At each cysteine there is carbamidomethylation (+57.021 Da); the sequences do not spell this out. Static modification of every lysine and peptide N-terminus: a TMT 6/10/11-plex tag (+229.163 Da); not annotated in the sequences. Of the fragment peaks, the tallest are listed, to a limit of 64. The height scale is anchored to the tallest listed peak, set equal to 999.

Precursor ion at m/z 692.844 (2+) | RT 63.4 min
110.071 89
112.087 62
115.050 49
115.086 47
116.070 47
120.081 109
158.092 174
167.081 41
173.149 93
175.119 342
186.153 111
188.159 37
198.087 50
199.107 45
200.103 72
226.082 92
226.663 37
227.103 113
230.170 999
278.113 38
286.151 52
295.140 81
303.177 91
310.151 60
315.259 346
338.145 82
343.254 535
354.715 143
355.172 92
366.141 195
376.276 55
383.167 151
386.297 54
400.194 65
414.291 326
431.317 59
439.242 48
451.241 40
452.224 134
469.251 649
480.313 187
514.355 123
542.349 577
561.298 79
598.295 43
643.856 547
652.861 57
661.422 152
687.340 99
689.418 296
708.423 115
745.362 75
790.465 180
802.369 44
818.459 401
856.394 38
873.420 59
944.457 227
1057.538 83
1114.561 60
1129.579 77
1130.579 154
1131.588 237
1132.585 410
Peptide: LAQFEPS(ph)QR
How sure: almost certain
Chemical formula: C55[13C]4H95N15[15N]O20P
Calculated mass: 1383.6751 Da
From protein: ATP-dependent RNA helicase A (DHX9, Q08211)
Protein positions: 315-323
Residues the ladder does not order: P6-S7
Assigned peaks:
112.087,immonium R-NH3
120.081,immonium F
158.092,y1-NH3
175.119,y1
199.107,internal EP-CO
200.103,internal AQ
227.103,internal EP
230.170,tag ion
286.151,y2-NH3
303.177,y2
315.259,a1
343.254,b1
386.297,a2
414.291,b2
469.251,y4-H3PO4
514.355,a3
542.349,b3
598.295,y5-H3PO4
643.856,parent-H3PO4++
661.422,a4
689.418,b4
745.362,y6-H3PO4
790.465,a5
818.459,b5
873.420,y7-H3PO4
944.457,y8-H3PO4

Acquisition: The origin of the sample is Homo sapiens. Sample conditions: strain: HuCCT1; material: biliary tract cancer cells; extract: IMAC phosphopeptide enrichment. The digesting enzyme was trypsin. The measurements were made on Q Exactive.